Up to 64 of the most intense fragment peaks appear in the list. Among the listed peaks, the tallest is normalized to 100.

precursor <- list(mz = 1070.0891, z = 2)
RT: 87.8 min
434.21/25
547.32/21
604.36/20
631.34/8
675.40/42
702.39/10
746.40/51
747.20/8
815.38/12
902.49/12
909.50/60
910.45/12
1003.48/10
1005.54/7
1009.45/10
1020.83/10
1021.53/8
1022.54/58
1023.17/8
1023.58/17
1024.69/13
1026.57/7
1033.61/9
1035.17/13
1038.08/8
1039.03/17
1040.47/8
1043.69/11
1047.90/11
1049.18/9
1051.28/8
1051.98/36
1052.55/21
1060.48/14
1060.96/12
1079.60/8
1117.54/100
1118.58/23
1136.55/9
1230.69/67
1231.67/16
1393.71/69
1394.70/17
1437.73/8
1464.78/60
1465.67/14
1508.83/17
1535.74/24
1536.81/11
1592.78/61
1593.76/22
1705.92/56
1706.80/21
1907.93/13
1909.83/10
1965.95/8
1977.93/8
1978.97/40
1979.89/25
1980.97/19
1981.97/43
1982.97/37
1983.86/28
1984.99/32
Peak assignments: y7 631.34; y8 702.39; y9 815.38; y10 902.49; y11 1003.48; y12 1060.48; y13 1117.54; y14 1230.69; y15 1393.71; y16 1464.78; y17 1535.74; y18 1592.78; y19 1705.92; b1 434.21; b2 547.32; b3 604.36; b4 675.40; b5 746.40; b6 909.50; b7 1022.54; b8 1079.60; b9 1136.55; b12 1437.73; b13 1508.83; b18 1907.93; b7-NH3 1005.54; precursor-H2O²⁺ 1060.96; b6 isotope 910.45; y14 isotope 1231.67; y15 isotope 1394.70; y16 isotope 1465.67; y17 isotope 1536.81; y18 isotope 1593.76; y19 isotope 1706.80
Possible peptides:
1. (+304.21)-ELGAAYLGGTSLASLAGAGR: 99%
PTMs: a TMTpro tag on the N-terminus
Chemical formula: C87[13C]7H156N24[15N]2O30
Monoisotopic mass: 2138.1656 Da
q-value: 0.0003
Protein: Enhanced intracellular survival protein (KY5_2754, A0A291Q828)
Location: 362-381
Species: Streptomyces formicae
Neutral mass: 2138.164 Da
Order not shown by the fragments: S14-A18, G19-R20

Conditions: In terms of species, the sample is from Streptomyces formicae. The sample: material: whole-cell biomass; medium: SFM agar; time: 5 days growth. Proteins were cut into peptides with trypsin. MS instrument: Orbitrap Eclipse | fragmentation: CID. Fragment masses are of low resolution, good to about 0.5 m/z.